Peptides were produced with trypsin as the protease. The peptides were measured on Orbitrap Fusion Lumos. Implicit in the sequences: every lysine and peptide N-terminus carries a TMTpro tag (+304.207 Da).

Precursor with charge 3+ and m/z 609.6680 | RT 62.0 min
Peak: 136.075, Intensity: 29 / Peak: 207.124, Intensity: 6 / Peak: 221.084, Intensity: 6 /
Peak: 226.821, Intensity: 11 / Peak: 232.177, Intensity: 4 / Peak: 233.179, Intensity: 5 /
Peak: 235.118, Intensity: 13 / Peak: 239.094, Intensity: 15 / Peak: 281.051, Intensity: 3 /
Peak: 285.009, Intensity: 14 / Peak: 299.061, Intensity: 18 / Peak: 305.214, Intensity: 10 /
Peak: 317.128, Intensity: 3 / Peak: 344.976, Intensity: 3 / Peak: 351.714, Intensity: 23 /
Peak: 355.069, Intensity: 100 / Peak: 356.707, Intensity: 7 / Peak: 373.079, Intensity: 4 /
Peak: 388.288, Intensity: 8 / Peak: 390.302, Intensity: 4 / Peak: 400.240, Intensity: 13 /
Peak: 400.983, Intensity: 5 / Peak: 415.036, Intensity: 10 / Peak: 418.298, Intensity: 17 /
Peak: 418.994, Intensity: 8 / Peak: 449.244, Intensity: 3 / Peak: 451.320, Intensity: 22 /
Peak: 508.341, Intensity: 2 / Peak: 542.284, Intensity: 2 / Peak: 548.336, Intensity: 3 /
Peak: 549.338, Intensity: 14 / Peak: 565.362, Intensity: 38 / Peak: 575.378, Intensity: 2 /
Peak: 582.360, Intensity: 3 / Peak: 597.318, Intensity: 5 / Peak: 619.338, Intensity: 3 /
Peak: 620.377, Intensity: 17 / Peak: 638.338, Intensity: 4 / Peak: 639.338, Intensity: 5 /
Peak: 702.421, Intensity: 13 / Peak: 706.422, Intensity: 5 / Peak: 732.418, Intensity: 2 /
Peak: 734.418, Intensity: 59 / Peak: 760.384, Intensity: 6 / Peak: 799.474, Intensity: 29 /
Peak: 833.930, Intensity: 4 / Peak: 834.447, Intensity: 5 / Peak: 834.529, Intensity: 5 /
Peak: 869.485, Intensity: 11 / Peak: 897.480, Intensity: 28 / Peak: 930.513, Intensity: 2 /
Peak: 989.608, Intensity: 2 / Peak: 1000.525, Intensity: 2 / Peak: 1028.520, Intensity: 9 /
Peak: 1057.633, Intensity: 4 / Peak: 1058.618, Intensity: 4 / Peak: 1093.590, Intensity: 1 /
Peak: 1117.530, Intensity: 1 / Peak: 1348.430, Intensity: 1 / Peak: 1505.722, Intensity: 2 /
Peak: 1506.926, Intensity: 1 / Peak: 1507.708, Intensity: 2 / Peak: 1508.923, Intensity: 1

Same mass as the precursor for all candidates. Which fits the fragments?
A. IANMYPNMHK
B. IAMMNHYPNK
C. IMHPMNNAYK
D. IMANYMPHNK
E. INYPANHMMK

D.

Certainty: 99%
Assigned peaks: imm Y = 136.075, internal-PH-CO = 207.124, internal-PH = 235.118, cleaved tag = 305.214, internal-MAN = 317.128, y3(2+) = 351.714, a1 = 390.302, y4(2+) = 400.240, b1 = 418.298, y1 = 451.320, y2-NH3 = 548.336, b2 = 549.338, y2 = 565.362, b3 = 620.377, y3 = 702.421, a4 = 706.422, b4 = 734.418, y4 = 799.474, a5 = 869.485, b5 = 897.480, y5 = 930.513, a6 = 1000.525, b6 = 1028.520